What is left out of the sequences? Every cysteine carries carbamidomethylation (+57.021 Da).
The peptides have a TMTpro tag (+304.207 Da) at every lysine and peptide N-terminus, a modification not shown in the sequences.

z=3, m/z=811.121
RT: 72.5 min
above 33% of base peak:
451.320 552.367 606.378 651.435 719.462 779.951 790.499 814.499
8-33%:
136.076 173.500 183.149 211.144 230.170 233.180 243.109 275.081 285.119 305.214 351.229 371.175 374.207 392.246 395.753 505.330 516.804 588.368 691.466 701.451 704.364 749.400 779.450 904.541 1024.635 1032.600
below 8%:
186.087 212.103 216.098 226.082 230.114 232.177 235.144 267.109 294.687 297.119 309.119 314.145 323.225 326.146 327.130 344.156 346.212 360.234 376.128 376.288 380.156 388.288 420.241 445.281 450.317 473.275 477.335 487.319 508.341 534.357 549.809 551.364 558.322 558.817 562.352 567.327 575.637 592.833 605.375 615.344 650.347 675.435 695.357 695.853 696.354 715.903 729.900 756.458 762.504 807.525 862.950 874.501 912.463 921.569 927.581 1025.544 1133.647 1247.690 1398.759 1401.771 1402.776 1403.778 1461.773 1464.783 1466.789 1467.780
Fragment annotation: y1 = 451.320, y2 = 552.367, y3 = 651.435, y4 = 814.499, y5 = 927.581, y6 = 1024.635, y7^2 = 592.833, b1 = 392.246, b2 = 505.330, b3 = 606.378, b4 = 719.462, b5 = 790.499, b6 = 904.541, b7 = 1032.600, b8 = 1133.647, b9 = 1247.690, y2-18 = 534.357, b2-18 = 487.319, b3-18 = 588.368, b4-18 = 701.451, a2 = 477.335, a4 = 691.466, a5 = 762.504, internal-PL-28 = 183.149, internal-AN = 186.087, internal-PL = 211.144, internal-QT-18 = 212.103, internal-TN = 216.098, internal-QT = 230.114, internal-NQ = 243.109, internal-NC = 275.081, internal-ANQ = 314.145, internal-NQT-18 = 326.146, internal-NQT = 344.156, internal-CPL = 371.175, internal-PLY = 374.207, internal-TNC = 376.128, internal-PLYV = 473.275, imm(Y) = 136.076, cleaved tag = 305.214
Assignment: SITIANQTNCPLYVTK
Confidence: near certain
Close rivals: -
Mods: only the fixed ones
Chemical formula: C95[13C]14H181N23[15N]4O32S
Backbone bonds with an ion: 15 of 15
Protein match: Dihydropyrimidinase-related protein 2 (Dpysl2, P47942)
Taxon: Rattus norvegicus
Measured neutral mass: 2430.341 Da

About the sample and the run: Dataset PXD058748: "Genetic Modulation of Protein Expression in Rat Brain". The sample was sourced from Rattus norvegicus. Conditions of this sample: material: whole brain. Proteolysis: trypsin. Data were collected with HCD fragmentation on Orbitrap Fusion.